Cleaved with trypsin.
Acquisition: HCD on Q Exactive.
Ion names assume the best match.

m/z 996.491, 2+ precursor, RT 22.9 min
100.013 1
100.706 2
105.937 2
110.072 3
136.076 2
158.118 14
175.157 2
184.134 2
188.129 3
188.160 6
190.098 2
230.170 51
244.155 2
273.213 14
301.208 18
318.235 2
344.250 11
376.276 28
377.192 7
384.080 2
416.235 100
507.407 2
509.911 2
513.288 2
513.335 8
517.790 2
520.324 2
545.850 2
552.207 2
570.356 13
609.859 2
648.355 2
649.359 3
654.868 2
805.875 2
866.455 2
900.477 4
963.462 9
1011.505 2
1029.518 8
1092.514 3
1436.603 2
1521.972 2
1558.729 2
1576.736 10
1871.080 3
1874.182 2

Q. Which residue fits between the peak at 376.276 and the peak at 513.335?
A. The peaks are 137.059 apart, matching histidine (H) with residue mass 137.059.

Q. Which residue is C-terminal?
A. Lysine, i.e. K.

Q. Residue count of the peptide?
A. It has 15 residues.

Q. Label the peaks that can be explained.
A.
y(1) +K(+229.16) 376.276
y(2) +H 513.335
y(3) +G 570.356
y(7) 900.477
y(8) +E 1029.518
y(13) 1576.736
b(1) +(+229.16)-A 301.208
b(2) +D 416.235
b(3) +P 513.288
b(7) 963.462
b(8) +E 1092.514
y(8)-H2O 1011.505
y(13)-H2O 1558.729
a(1) 273.213
immonium H 110.072
immonium Y 136.076
whole tag 230.170

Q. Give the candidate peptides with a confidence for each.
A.
  (+229.16)-ADPYTADEGSGEGHK(+229.16): 0.99

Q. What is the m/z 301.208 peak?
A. At m/z 301.208 the ion is b(1), which denotes the first residue (A), charge 1+.

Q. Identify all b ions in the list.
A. b1, b2, b3, b7 and b8.

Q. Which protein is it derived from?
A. Ubiquitin carboxyl-terminal hydrolase 47 (Usp47, Q8BY87), residues 1037 to 1051.